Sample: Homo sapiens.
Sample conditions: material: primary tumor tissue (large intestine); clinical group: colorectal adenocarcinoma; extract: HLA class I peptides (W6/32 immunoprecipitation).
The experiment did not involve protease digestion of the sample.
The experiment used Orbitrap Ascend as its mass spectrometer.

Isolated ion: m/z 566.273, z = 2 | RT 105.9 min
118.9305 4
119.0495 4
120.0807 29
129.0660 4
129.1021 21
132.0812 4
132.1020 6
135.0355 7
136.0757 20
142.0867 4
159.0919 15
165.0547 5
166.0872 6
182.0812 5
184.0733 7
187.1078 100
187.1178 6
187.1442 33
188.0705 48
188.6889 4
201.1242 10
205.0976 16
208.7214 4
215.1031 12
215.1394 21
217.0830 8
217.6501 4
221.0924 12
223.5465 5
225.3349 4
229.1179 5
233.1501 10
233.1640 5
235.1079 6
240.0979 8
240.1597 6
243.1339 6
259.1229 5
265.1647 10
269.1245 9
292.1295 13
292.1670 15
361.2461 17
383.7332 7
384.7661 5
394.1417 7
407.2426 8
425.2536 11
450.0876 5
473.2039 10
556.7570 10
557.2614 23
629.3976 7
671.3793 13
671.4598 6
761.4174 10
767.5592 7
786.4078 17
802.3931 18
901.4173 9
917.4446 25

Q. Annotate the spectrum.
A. 132.1020 (y1 +L), 233.1501 (y2 +T), 361.2461 (y3 +K), 671.3793 (y5 +FY), 786.4078 (y6 +D), 917.4446 (y7 +M), 215.1031 (b2 +DV), 215.1394 (y2-H2O), 187.1078 (a2), 394.1417 (internal MDF), 120.0807 (imm(F)), 136.0757 (imm(Y))

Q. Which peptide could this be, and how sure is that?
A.
#1 DVMDFYKTL, almost certain, 99%

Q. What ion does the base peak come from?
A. At m/z 187.1078: a2, corresponding to the first 2 residues (DV), charge 1+, minus CO.

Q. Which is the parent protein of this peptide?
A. Glucocorticoid receptor (NR3C1, P04150), residues 25 to 33.